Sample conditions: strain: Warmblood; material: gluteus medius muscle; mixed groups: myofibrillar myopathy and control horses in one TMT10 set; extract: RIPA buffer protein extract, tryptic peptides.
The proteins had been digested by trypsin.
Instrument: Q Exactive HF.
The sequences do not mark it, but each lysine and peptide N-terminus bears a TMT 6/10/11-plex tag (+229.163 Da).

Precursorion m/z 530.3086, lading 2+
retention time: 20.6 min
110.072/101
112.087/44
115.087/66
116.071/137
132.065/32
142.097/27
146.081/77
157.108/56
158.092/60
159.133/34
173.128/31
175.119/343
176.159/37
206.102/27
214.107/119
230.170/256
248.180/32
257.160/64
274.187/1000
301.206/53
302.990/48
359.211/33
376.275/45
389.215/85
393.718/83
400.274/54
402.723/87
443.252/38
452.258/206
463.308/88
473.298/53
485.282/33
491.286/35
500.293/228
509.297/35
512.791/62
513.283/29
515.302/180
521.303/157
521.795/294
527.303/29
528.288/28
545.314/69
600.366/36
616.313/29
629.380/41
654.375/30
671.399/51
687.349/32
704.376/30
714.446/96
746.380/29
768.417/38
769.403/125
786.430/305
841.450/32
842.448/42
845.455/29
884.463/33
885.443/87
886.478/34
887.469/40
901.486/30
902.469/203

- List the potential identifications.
    AVDRDVR [firm, 99%]

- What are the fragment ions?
  112.09 immonium R-NH3; 157.11 y(1)-H2O; 158.09 y(1)-NH3; 175.12 y(1); 230.17 cleaved tag; 257.16 y(2)-NH3; 274.19 y(2); 301.21 b(1); 389.22 y(3); 393.72 b(5)^2; 400.27 b(2); 443.25 b(6)^2; 515.30 b(3); 521.30 precursor-H2O^2; 521.80 precursor-NH3^2; 527.30 y(4)-H2O; 528.29 y(4)-NH3; 545.31 y(4); 654.38 b(4)-NH3; 671.40 b(4); 768.42 b(5)-H2O; 769.40 b(5)-NH3; 786.43 b(5)